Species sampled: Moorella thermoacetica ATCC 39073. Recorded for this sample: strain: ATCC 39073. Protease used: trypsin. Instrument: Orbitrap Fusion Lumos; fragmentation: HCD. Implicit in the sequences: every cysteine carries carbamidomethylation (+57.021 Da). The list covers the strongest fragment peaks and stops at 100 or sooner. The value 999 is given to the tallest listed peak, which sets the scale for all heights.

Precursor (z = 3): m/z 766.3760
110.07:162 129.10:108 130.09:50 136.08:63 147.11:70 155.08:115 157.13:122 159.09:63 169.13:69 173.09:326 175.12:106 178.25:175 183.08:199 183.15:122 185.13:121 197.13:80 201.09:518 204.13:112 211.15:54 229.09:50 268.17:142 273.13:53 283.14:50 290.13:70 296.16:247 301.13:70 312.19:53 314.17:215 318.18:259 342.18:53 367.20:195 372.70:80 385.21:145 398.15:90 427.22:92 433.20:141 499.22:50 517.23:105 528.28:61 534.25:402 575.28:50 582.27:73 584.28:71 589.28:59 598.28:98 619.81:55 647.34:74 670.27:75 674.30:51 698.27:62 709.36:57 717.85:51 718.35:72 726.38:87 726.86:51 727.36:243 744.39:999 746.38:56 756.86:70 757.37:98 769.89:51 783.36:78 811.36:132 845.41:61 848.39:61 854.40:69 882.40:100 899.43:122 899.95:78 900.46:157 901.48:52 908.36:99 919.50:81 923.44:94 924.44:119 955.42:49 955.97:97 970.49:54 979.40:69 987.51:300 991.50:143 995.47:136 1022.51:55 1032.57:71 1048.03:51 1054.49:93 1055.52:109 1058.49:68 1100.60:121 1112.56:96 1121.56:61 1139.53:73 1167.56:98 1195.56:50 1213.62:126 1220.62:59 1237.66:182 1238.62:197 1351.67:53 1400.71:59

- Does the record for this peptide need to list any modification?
  Yes, namely oxidation on M6.

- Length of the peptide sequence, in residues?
  Residues: 21.

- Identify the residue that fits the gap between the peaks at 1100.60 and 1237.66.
  Observed 137.06, residue mass 137.06, matched to histidine (H).

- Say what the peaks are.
  110.07: H immonium; 129.10: y1-H2O; 130.09: y1-NH3; 136.08: Y immonium; 147.11: y1; 157.13: internal AI-CO; 169.13: internal VP-CO; 173.09: a2; 183.08: b2-H2O; 183.15: internal PI-CO; 185.13: internal AI; 197.13: internal VP; 201.09: b2; 204.13: y2; 211.15: internal PI; 273.13: internal HY-CO; 296.16: b3-H2O; 301.13: internal HY; 312.19: internal PIT; 314.17: b3; 318.18: y3; 372.70: y7++; 427.22: internal PITD; 433.20: y4; 517.23: y5-NH3; 534.25: y5; 598.28: internal PITDNG; 647.34: y6; 726.38: y7-H2O; 727.36: y7-NH3; 744.39: y7; 970.49: y10-NH3; 987.51: y10; 1100.60: y11; 1237.66: y12; 1400.71: y13

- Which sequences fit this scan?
  EAIGLM(ox)EHYHISGVPITDNGK
Estimated confidence: 90%

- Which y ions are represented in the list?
  y1, y2, y3, y4, y5, y6, y7, y10, y11, y12 and y13.

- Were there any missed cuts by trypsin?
  No, none.